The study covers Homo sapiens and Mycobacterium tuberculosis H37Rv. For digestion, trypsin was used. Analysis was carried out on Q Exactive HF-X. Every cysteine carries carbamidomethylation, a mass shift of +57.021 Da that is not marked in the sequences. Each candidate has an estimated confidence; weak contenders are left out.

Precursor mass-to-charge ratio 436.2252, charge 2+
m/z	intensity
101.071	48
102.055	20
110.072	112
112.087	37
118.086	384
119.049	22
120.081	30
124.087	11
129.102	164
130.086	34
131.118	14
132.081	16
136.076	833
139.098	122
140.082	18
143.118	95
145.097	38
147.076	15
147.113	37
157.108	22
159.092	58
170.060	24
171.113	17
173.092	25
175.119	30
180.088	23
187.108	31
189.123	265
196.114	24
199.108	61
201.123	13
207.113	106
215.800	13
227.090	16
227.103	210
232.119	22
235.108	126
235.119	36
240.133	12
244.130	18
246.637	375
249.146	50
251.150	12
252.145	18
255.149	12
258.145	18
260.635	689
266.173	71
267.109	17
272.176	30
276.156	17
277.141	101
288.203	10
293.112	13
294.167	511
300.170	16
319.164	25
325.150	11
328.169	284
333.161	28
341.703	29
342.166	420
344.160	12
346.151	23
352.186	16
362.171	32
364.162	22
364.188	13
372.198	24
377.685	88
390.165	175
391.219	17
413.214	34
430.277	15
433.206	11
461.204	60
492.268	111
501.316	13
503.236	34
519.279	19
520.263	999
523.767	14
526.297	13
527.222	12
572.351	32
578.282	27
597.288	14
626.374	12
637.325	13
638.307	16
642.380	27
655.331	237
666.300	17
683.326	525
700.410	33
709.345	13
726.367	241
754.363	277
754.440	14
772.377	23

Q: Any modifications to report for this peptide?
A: Modifications to report: none.

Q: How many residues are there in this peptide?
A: 7 residues long.

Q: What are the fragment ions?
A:
118.086  y1+
189.123  y2+
352.186  y3+
578.282  y5+
294.167  b2+
391.219  b3+
520.263  b4+
260.635  b4++
683.326  b5+
342.166  b5++
754.363  b6+
377.685  b6++
171.113  y2-H2O+
276.156  b2-H2O+
277.141  b2-NH3+
503.236  b4-NH3+
666.300  b5-NH3+
333.161  b5-H2O++
266.173  a2+
492.268  a4+
655.331  a5+
726.367  a6+
199.108  int PE-CO
207.113  int YA-CO
227.103  int PE
235.108  int YA
235.119  int HP
293.112  int EY
346.151  int HPE-H2O
364.162  int HPE
390.165  int PEY
461.204  int PEYA
527.222  int HPEY
102.055  imm E
110.072  imm H
112.087  imm R-NH3
136.076  imm Y

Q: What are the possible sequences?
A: RHPEYAV
ID confidence: 0.95